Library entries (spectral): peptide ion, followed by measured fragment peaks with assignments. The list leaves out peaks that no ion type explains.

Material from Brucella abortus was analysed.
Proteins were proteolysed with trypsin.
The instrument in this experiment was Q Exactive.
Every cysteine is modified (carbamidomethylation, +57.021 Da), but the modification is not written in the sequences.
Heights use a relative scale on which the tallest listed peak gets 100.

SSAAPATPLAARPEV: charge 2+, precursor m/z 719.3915
147.077; 1 "a2"
157.062; 8 "b2-H2O"
173.093; 1 "int AT"
227.103; 1 "int PE"
228.098; 36 "b3-H2O"
240.135; 1 "int AAP"
246.109; 30 "b3"
252.135; 4 "int PAT-H2O"
270.145; 19 "int PAT"
289.152; 5 "a4"
299.136; 3 "b4-H2O"
317.147; 9 "b4"
341.183; 1 "int APAT"
344.183; 3 "y3"
414.199; 1 "b5"
426.750; 5 "y8(2+)"
468.270; 7 "y9-H2O(2+)"
477.278; 3 "y9(2+)"
500.280; 3 "y4"
503.790; 1 "y10-H2O(2+)"
509.320; 1 "int PLAAR"
552.315; 10 "y11-H2O(2+)"
561.322; 6 "y11(2+)"
571.321; 5 "y5"
586.284; 1 "b7"
642.357; 8 "y6"
755.445; 5 "y7"
852.496; 79 "y8"
953.544; 17 "y9"
1024.581; 11 "y10"
1103.628; 4 "y11-H2O"
1121.633; 100 "y11"
1192.682; 4 "y12"
1263.705; 1 "y13"
ID confidence: 99%

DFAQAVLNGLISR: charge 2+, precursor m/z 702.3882
120.082; 19 "Imm-F"
175.120; 7 "y1"
200.104; 21 "int AQ"
235.108; 66 "a2"
262.151; 6 "y2"
263.104; 59 "b2"
271.142; 8 "int AQA"
334.141; 30 "b3"
375.235; 7 "y3"
526.813; 7 "y10-H2O(2+)"
533.239; 24 "b5"
545.342; 23 "y5"
659.385; 46 "y6"
772.469; 100 "y7"
871.540; 79 "y8"
942.575; 99 "y9"
1053.621; 6 "y10-NH3"
1070.628; 29 "y10"
1141.664; 10 "y11"
ID confidence: 99%